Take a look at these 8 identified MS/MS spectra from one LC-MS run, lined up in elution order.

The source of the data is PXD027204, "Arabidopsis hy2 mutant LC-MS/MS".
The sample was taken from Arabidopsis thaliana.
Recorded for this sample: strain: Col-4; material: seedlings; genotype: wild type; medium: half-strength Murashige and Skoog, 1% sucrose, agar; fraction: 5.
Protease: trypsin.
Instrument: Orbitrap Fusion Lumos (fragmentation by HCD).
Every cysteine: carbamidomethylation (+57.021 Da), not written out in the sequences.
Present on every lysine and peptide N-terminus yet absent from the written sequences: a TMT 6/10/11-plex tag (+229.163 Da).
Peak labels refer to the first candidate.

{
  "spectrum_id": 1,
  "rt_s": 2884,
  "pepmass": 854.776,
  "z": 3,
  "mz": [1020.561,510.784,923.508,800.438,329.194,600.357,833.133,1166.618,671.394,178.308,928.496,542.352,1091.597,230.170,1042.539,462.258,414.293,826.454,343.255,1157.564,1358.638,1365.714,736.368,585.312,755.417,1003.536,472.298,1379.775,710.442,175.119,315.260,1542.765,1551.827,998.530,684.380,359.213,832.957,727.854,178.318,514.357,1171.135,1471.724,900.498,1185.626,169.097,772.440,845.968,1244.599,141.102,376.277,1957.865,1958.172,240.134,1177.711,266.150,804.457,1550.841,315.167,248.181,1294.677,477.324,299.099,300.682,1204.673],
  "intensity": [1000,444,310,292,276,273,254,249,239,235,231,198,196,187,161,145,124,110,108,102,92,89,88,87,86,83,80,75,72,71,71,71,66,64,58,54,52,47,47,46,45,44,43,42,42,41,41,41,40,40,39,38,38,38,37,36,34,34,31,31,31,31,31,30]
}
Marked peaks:
* 141.10 = int. AP-CO
* 169.10 = int. AP
* 175.12 = y1
* 230.17 = tag ion
* 240.13 = int. PAA
* 266.15 = int. APP
* 315.17 = int. SNL
* 359.21 = b1
* 462.26 = y9 2+
* 472.30 = b2
* 510.78 = y10 2+
* 585.31 = y5
* 600.36 = b3
* 671.39 = b4
* 684.38 = y6
* 755.42 = y7
* 772.44 = a5
* 800.44 = b5
* 826.45 = y8
* 900.50 = a6
* 923.51 = y9
* 928.50 = b6
* 1003.54 = y10-NH3
* 1020.56 = y10
* 1042.54 = b7
* 1091.60 = y11
* 1157.56 = b8
* 1204.67 = y12
* 1244.60 = b9
* 1358.64 = b10
* 1471.72 = b11
* 1542.77 = b12
Proposed sequence: ELQAEQNN[Deamidated]SNLAPPAAVATHTR, 95%

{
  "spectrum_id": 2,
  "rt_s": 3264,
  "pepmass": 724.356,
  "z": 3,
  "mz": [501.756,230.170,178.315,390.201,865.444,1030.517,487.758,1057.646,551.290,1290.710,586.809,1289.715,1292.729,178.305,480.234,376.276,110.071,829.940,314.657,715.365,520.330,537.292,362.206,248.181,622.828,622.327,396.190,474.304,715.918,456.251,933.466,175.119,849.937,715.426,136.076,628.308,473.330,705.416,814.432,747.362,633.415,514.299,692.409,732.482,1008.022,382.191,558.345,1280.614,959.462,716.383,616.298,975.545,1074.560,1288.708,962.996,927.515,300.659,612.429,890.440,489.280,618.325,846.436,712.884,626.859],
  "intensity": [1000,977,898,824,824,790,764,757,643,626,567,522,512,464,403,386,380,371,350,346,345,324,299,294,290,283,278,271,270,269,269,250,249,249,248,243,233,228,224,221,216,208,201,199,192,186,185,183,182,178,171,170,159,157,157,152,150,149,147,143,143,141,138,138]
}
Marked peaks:
* 110.07 = imm H
* 136.08 = imm Y
* 175.12 = y1
* 230.17 = tag ion
* 300.66 = y6-H2O 2+
* 314.66 = b3 2+
* 396.19 = b4 2+
* 480.23 = b6-H2O 2+
* 489.28 = y5
* 618.33 = y6
* 628.31 = b3
* 747.36 = y7
* 846.44 = y8
* 890.44 = b5
* 933.47 = y9
* 959.46 = b6-H2O
* 1030.52 = y10
* 1280.61 = y12
Proposed sequence: THCYVSYPSVEEAAATR as its M+1 isotope, 99%

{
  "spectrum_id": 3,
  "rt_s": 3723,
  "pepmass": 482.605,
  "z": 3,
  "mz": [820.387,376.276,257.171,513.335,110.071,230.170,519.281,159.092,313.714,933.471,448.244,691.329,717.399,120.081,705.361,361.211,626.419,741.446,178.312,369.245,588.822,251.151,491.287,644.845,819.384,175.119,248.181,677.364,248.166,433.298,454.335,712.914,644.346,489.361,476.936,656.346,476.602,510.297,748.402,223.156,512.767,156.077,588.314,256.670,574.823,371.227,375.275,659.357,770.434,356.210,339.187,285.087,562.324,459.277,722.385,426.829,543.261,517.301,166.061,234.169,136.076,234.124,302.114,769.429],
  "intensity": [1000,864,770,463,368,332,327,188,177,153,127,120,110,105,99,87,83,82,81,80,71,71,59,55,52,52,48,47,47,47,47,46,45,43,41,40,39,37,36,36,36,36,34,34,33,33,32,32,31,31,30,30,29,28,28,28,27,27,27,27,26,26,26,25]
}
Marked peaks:
* 110.07 = imm H
* 159.09 = imm W
* 223.16 = int. LH-CO
* 230.17 = tag ion
* 251.15 = int. LH
* 257.17 = y2 2+
* 302.11 = int. WD
* 313.71 = y3 2+
* 361.21 = b1
* 371.23 = y4 2+
* 376.28 = y1
* 448.24 = b2
* 476.60 = p-H2O 3+
* 476.94 = p-H2O 3+ isotope
* 491.29 = a3
* 513.34 = y2
* 519.28 = b3
* 626.42 = y3
* 677.36 = a4
* 705.36 = b4
* 741.45 = y4
* 820.39 = b5
* 933.47 = b6
Proposed sequence: MSAWDLHK, 99%

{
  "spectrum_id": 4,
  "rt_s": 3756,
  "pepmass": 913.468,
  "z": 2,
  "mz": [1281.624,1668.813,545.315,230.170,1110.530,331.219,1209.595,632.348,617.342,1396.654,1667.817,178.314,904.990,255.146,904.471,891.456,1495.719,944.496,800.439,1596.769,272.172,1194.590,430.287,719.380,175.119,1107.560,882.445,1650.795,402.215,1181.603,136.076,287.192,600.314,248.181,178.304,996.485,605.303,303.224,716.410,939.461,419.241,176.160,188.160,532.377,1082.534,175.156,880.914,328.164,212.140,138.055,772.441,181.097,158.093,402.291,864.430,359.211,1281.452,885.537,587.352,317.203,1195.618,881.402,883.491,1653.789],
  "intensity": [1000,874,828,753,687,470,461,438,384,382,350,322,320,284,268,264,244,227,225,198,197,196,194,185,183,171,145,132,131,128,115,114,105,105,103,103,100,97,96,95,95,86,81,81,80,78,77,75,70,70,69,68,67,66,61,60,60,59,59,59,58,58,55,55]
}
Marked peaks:
* 136.08 = imm Y
* 158.09 = y1-NH3
* 175.12 = y1
* 230.17 = tag ion
* 255.15 = y2-NH3
* 272.17 = y2
* 303.22 = a1
* 328.16 = int. GGNV
* 331.22 = b1
* 402.22 = y3-NH3
* 402.29 = a2
* 419.24 = y3
* 430.29 = b2
* 545.32 = b3
* 600.31 = y5-NH3
* 617.34 = y5
* 632.35 = b4
* 716.41 = y6
* 719.38 = b5
* 864.43 = b6-H2O
* 882.45 = b6
* 904.47 = p-H2O 2+
* 939.46 = b7
* 944.50 = y9
* 996.49 = b8
* 1082.53 = a9
* 1107.56 = y10
* 1110.53 = b9
* 1181.60 = a10
* 1194.59 = y11
* 1209.60 = b10
* 1281.62 = y12
* 1396.65 = y13
* 1495.72 = y14
Proposed sequence: TVDSSYGGNVPTFPR, 99%

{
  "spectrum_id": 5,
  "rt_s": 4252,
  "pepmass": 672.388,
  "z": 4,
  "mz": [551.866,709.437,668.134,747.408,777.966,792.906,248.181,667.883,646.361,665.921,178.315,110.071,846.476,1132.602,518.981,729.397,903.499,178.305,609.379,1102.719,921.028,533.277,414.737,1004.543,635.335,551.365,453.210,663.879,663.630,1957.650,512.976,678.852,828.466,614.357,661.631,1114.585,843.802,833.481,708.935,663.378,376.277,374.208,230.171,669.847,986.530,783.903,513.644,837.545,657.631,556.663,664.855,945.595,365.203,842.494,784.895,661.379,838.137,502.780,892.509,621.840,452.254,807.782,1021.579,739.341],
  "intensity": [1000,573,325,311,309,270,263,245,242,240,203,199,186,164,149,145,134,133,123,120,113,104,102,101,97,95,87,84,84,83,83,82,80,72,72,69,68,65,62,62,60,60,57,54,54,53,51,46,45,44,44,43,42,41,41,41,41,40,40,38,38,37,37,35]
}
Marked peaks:
* 110.07 = imm H
* 230.17 = tag ion
* 453.21 = int. HSLD
* 533.28 = b3
* 635.34 = b10 2+
* 646.36 = b4
* 669.85 = b11-H2O 2+
* 678.85 = b11 2+
* 729.40 = b5-H2O
* 747.41 = b5
* 783.90 = b13-H2O 2+
* 792.91 = b13 2+
* 828.47 = b6-H2O
* 846.48 = b6
* 903.50 = b7
* 986.53 = b8-H2O
* 1004.54 = b8
* 1114.59 = b9-H2O
* 1132.60 = b9
Proposed sequence: DSTITVGTQHSLDPLTSVKAR as its M+2 isotope, 90%

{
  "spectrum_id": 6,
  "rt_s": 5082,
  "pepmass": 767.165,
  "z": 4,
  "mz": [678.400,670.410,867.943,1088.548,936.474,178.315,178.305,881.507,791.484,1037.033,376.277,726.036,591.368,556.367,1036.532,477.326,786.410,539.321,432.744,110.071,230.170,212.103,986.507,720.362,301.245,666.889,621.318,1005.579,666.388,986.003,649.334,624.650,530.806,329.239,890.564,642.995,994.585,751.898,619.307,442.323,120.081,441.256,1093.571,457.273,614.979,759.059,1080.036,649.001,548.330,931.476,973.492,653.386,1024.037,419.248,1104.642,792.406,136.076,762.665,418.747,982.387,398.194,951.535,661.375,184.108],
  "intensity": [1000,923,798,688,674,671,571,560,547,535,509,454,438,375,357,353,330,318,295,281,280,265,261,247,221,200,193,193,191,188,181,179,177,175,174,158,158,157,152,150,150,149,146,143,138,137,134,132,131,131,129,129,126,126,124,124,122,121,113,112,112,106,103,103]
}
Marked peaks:
* 110.07 = imm H
* 136.08 = imm Y
* 184.11 = int. NP-CO
* 212.10 = int. NP
* 230.17 = tag ion
* 301.25 = a1
* 329.24 = b1
* 376.28 = y1
* 442.32 = b2
* 477.33 = y2
* 556.37 = b3
* 591.37 = y3
* 624.65 = y14 3+
* 653.39 = b4-NH3
* 661.38 = y4-NH3
* 666.39 = b10 2+
* 666.89 = b10 2+ isotope
* 670.41 = b4
* 678.40 = y4
* 762.67 = p-H2O 4+
* 786.41 = y12 2+
* 791.48 = y5
* 867.94 = y13 2+
* 881.51 = b6
* 936.47 = y14 2+
* 986.00 = y15 2+
* 986.51 = y15 2+ isotope
* 994.59 = b7
* 1005.58 = y7
* 1036.53 = y16 2+
* 1037.03 = y16 2+ isotope
* 1080.04 = b17-NH3 2+
* 1088.55 = b17 2+
* 1104.64 = y8
Proposed sequence: VINNPNITVHYNTETVDVLSNTK and a sodium ion in place of a proton (+21.982 Da), position not fixed by the fragments, 90%

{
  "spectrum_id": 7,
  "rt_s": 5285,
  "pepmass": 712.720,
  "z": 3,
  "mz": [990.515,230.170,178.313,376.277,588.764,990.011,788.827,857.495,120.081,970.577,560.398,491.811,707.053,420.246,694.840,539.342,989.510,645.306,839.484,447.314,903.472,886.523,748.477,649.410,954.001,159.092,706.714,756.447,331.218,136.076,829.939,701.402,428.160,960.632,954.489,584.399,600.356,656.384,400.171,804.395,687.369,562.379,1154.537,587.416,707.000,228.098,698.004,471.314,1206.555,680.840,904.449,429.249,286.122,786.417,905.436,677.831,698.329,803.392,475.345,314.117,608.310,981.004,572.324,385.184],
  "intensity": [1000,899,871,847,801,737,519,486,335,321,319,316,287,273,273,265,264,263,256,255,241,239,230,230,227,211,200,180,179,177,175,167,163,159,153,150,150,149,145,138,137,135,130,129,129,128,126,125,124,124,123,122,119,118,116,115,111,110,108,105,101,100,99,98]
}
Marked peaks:
* 120.08 = imm F
* 230.17 = tag ion
* 331.22 = b1
* 376.28 = y1
* 475.35 = y2
* 562.38 = y3
* 649.41 = y4
* 706.71 = p-H2O 3+
* 707.05 = p-NH3 3+
* 748.48 = y5
* 786.42 = y14 2+
* 829.94 = y15 2+
* 903.47 = y16 2+
* 960.63 = y7
Proposed sequence: TFSGTGAGMDIVVSSVK and a sodium ion in place of a proton (+21.982 Da), position not fixed by the fragments, 90%

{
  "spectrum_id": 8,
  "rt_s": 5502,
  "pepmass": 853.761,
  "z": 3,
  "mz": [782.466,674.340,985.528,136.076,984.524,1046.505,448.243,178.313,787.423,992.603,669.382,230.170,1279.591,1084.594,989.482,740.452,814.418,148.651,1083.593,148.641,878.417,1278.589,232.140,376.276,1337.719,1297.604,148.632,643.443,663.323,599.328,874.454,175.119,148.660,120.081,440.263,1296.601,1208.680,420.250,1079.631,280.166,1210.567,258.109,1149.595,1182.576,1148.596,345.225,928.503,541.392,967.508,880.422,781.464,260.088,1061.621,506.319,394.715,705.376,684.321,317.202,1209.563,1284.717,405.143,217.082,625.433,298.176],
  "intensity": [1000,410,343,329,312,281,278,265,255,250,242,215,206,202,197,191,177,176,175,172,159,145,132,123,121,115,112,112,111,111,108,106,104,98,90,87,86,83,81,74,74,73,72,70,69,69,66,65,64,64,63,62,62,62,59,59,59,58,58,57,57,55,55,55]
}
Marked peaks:
* 136.08 = imm Y
* 175.12 = y1
* 230.17 = tag ion
* 232.14 = y2
* 260.09 = int. SDG
* 317.20 = b1
* 345.23 = y3
* 420.25 = a2
* 448.24 = b2
* 599.33 = y6-CH4SO
* 663.32 = y6
* 674.34 = b4
* 787.42 = b5
* 814.42 = y8-CH4SO
* 874.45 = b6
* 878.42 = y8
* 984.52 = y10-CH4SO
* 985.53 = y10-CH4SO isotope
* 989.48 = b7
* 1046.51 = b8
* 1083.59 = y11-CH4SO
* 1084.59 = y11-CH4SO isotope
* 1209.56 = b9
* 1210.57 = b9 isotope
* 1278.59 = b10-H2O
* 1279.59 = b10-H2O isotope
* 1296.60 = b10
* 1297.60 = b10 isotope
Proposed sequence: SMPELSDGYSIVGLSQGNM[Oxidation]IGR as its M+3 isotope, 99%